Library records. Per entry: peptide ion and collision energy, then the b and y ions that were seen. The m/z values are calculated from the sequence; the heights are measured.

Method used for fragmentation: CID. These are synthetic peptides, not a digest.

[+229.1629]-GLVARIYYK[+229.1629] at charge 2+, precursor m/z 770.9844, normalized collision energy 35
287.192 / 3.0 b1
363.745 / 1.0 b5^2+
376.276 / 10.0 y1
400.276 / 7.0 b2
486.297 / 100.0 y5^2+
499.344 / 5.0 b3
501.819 / 2.0 b7^2+
539.339 / 6.0 y2
570.381 / 3.0 b4
571.350 / 1.0 y7^2+
583.350 / 2.0 b8^2+
627.892 / 2.0 y8^2+
702.402 / 6.0 y3
726.482 / 20.0 b5
815.486 / 9.0 y4
839.566 / 2.0 b6
971.588 / 1.0 y5
1002.630 / 3.0 b7
1042.625 / 3.0 y6
1141.693 / 3.0 y7
1165.693 / 6.0 b8
1254.777 / 1.0 y8

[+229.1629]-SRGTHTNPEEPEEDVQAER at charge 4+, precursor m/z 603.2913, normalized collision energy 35
175.119 / 2.0 y1
252.132 / 1.0 y4^2+
301.666 / 1.0 y5^2+
304.162 / 4.0 y2
328.512 / 2.0 b7^3+
359.180 / 3.0 y6^2+
360.863 / 1.0 b8^3+
375.199 / 13.0 y3
384.719 / 1.0 b5^2+
403.877 / 19.0 b9^3+
423.701 / 4.0 y7^2+
435.243 / 2.0 b6^2+
446.892 / 57.0 b10^3+
473.303 / 3.0 b2
479.242 / 14.0 b11^3+
488.223 / 4.0 y8^2+
492.265 / 25.0 b7^2+
503.257 / 32.0 y4
522.257 / 21.0 b12^3+
530.325 / 7.0 b3
536.749 / 80.0 y9^2+
540.791 / 9.0 b8^2+
565.271 / 63.0 b13^3+
593.931 / 69.0 y15^3+
627.613 / 13.0 y16^3+
631.372 / 5.0 b4
636.636 / 52.0 b15^3+
646.621 / 5.0 y17^3+
665.792 / 3.0 y11^2+
669.834 / 100.0 b10^2+
679.322 / 47.0 b16^3+
698.654 / 2.0 y18^3+
703.001 / 27.0 b17^3+
714.318 / 9.0 y12^2+
717.353 / 17.0 y6
718.360 / 6.0 b11^2+
746.015 / 14.0 b18^3+
768.431 / 3.0 b5
771.339 / 1.0 y13^2+
782.881 / 11.0 b12^2+
821.863 / 1.0 y14^2+
846.395 / 9.0 y7
847.403 / 7.0 b13^2+
869.479 / 2.0 b6
904.916 / 4.0 b14^2+
954.450 / 5.0 b15^2+
975.438 / 2.0 y8
1072.491 / 11.0 y9
1201.533 / 1.0 y10

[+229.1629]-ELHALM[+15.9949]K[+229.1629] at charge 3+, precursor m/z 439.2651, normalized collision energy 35
262.159 / 10.0 y2^2+
305.182 / 100.0 b3^2+
318.701 / 16.7 y3^2+
340.700 / 76.7 b4^2+
354.220 / 15.0 y4^2+
359.213 / 13.3 b1
376.276 / 30.0 y1
397.242 / 23.3 b5^2+
422.749 / 3.3 y5^2+
470.760 / 10.0 b6^2+
472.297 / 20.0 b2
479.291 / 16.7 y6^2+
523.311 / 55.0 y2
609.356 / 35.0 b3
636.395 / 21.7 y3
680.393 / 13.3 b4
707.432 / 6.7 y4

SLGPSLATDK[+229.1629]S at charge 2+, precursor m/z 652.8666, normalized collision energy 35
258.145 / 1.0 b3
355.198 / 2.0 b4
432.255 / 2.0 y6^2+
442.230 / 3.0 b5
463.308 / 15.0 y2
475.771 / 1.0 y7^2+
524.298 / 40.0 y8^2+
552.809 / 100.0 y9^2+
555.314 / 16.0 b6
578.335 / 23.0 y3
600.345 / 45.0 b10^2+
609.351 / 20.0 y10^2+
626.351 / 13.0 b7
679.382 / 42.0 y4
727.398 / 3.0 b8
750.419 / 59.0 y5
842.425 / 6.0 b9
863.504 / 11.0 y6
950.536 / 3.0 y7
1047.588 / 3.0 y8
1104.610 / 3.0 y9

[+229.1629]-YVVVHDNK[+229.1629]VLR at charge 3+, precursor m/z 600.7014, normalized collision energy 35
175.119 / 10.5 y1
288.203 / 7.0 y2
372.768 / 3.5 y4^2+
387.271 / 5.3 y3
393.234 / 7.0 b1
414.252 / 3.5 b5^2+
429.790 / 100.0 y5^2+
471.766 / 22.8 b6^2+
487.303 / 10.5 y6^2+
492.302 / 8.8 b2
528.787 / 5.3 b7^2+
555.833 / 8.8 y7^2+
605.367 / 3.5 y8^2+
654.901 / 8.8 y9^2+
690.439 / 14.0 b4
704.435 / 15.8 y10^2+
707.416 / 8.8 b8^2+
744.529 / 3.5 y4
756.951 / 26.3 b9^2+
813.493 / 100.0 b10^2+
827.498 / 3.5 b5
858.572 / 3.5 y5
942.525 / 28.1 b6
973.599 / 3.5 y6
1110.658 / 1.8 y7

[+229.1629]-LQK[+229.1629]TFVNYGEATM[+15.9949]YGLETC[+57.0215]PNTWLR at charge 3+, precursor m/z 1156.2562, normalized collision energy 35
465.313 / 4.8 b4^2+
471.313 / 9.5 b2
473.732 / 9.5 y7^2+
474.282 / 9.5 y3
538.847 / 14.3 b5^2+
575.330 / 4.8 y4
588.777 / 19.0 y9^2+
645.403 / 28.6 b7^2+
689.373 / 4.8 y5
726.934 / 38.1 b8^2+
755.361 / 33.3 y12^2+
786.426 / 85.7 y6
819.966 / 47.6 b10^2+
828.571 / 9.5 b3
855.485 / 76.2 b11^2+
906.009 / 76.2 b12^2+
914.921 / 4.8 y15^2+
929.618 / 14.3 b4
946.456 / 57.1 y7
979.526 / 76.2 b13^2+
1007.953 / 9.5 y17^2+
1047.504 / 90.5 y8
1061.058 / 66.7 b14^2+
1076.687 / 19.0 b5
1089.569 / 66.7 b15^2+
1146.507 / 19.0 y19^2+
1175.755 / 23.8 b6
1176.547 / 76.2 y9
1196.041 / 9.5 y20^2+
1210.632 / 100.0 b17^2+
1261.156 / 57.1 b18^2+
1269.575 / 9.5 y21^2+
1289.798 / 42.8 b7
1341.171 / 33.3 b19^2+
1346.652 / 90.5 y11
1446.719 / 9.5 b21^2+
1452.861 / 19.0 b8
1497.243 / 14.3 b22^2+
1509.883 / 52.4 b9
1562.757 / 4.8 y24^2+
1590.283 / 14.3 b23^2+
1638.926 / 19.0 b10
1646.825 / 28.6 b24^2+
1656.751 / 47.6 y13
1709.963 / 14.3 b11
1757.799 / 9.5 y14
1811.010 / 9.5 b12
1828.836 / 4.8 y15

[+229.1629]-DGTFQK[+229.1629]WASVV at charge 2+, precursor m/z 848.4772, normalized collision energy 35
345.197 / 8.7 b1
402.219 / 2.2 b2
459.784 / 2.2 y6^2+
503.266 / 4.3 b3
561.303 / 2.2 y5
568.329 / 19.6 b6^2+
597.348 / 2.2 y8^2+
647.871 / 26.1 y9^2+
650.335 / 4.3 b4
661.369 / 37.0 b7^2+
676.382 / 6.5 y10^2+
696.887 / 69.6 b8^2+
740.403 / 100.0 b9^2+
778.393 / 8.7 b5
789.938 / 65.2 b10^2+
918.561 / 6.5 y6
1046.620 / 4.3 y7
1135.651 / 4.3 b6
1193.688 / 8.7 y8
1294.736 / 2.2 y9
1321.730 / 4.3 b7
1351.757 / 13.0 y10

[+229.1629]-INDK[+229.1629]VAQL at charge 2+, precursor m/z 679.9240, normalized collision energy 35
343.254 / 9.0 b1
451.779 / 2.0 y6^2+
457.297 / 9.0 b2
465.295 / 27.0 b4^2+
514.829 / 50.0 b5^2+
550.347 / 73.0 b6^2+
572.324 / 100.0 b3
614.377 / 83.0 b7^2+
787.524 / 81.0 y5
902.551 / 6.0 y6
929.582 / 3.0 b4
1016.594 / 17.0 y7
1028.651 / 4.0 b5
1099.688 / 7.0 b6

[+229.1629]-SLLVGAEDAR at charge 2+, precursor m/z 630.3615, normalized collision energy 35
246.156 / 66.0 y2
317.202 / 6.0 b1
361.183 / 5.0 y3
430.286 / 10.0 b2
543.370 / 24.0 b3
561.263 / 2.0 y5
618.284 / 10.0 y6
642.439 / 17.0 b4
699.460 / 7.0 b5
717.353 / 9.0 y7
770.497 / 8.0 b6
830.437 / 8.0 y8
899.540 / 11.0 b7
943.521 / 6.0 y9
1014.567 / 100.0 b8
1085.604 / 3.0 b9

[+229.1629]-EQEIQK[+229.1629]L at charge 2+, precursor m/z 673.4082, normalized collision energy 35
359.213 / 12.8 b1
430.276 / 6.4 y5^2+
487.271 / 8.5 b2
489.360 / 10.6 y2
494.305 / 6.4 y6^2+
607.861 / 100.0 b6^2+
616.314 / 95.8 b3
617.418 / 48.9 y3
729.398 / 19.2 b4
730.502 / 17.0 y4
857.457 / 8.5 b5
859.545 / 6.4 y5
987.604 / 10.6 y6

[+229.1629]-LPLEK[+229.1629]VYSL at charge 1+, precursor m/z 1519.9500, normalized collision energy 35
553.391 / 2.0 b3
682.434 / 8.0 b4
838.524 / 12.0 y5
967.566 / 4.0 y6
1039.692 / 50.0 b5
1138.760 / 64.0 b6
1177.703 / 100.0 y8
1301.823 / 54.0 b7
1388.855 / 30.0 b8